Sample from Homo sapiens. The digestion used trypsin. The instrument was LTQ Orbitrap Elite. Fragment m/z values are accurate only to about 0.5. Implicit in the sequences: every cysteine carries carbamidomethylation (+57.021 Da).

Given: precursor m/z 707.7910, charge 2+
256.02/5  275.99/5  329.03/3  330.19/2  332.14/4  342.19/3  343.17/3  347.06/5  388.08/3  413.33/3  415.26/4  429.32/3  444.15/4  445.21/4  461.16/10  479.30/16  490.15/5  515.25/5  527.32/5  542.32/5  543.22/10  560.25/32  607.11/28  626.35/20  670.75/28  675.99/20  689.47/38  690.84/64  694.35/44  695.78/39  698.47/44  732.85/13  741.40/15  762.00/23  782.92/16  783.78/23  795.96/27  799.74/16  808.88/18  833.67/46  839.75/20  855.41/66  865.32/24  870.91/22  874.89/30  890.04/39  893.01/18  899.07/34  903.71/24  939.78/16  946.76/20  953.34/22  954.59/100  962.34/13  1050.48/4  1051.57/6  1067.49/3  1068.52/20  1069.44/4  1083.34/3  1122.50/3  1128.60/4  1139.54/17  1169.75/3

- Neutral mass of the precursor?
  1413.567 Da, obtained as 2 × (m/z − 1.00728).

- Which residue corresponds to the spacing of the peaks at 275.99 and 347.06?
  The interval measures 71.07 and matches alanine (A), residue mass 71.04.

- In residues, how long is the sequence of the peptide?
  Number of residues: 11.

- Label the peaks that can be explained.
  b2 = 275.99, b3-18 = 329.03, y2 = 332.14, b3 = 347.06, b4-17 = 444.15, b4 = 461.16, y3 = 479.30, b5-18 = 542.32, b5-17 = 543.22, b5 = 560.25, y4 = 626.35, prec-18(2+) = 698.47, y5 = 741.40, y6 = 855.41, y7 = 954.59, y8-18 = 1050.48, y8-17 = 1051.57, y8 = 1068.52, y8 isotope = 1069.44, b9 = 1083.34, y9-17 = 1122.50, y9 = 1139.54

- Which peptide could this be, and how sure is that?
  DCANVNDFFM[Oxidation]R[Label:13C(6)15N(4)]
Confidence in the match: 99%

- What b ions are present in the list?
  b2, b3, b4, b5 and b9.

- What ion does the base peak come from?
  m/z: 954.59 | Ion: y7 | Description: the last 7 residues (VNDFFMR), charge 1+

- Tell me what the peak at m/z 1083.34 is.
  The signal at m/z 1083.34 is annotated b9: the first 9 residues (DCANVNDFF), charge 1+.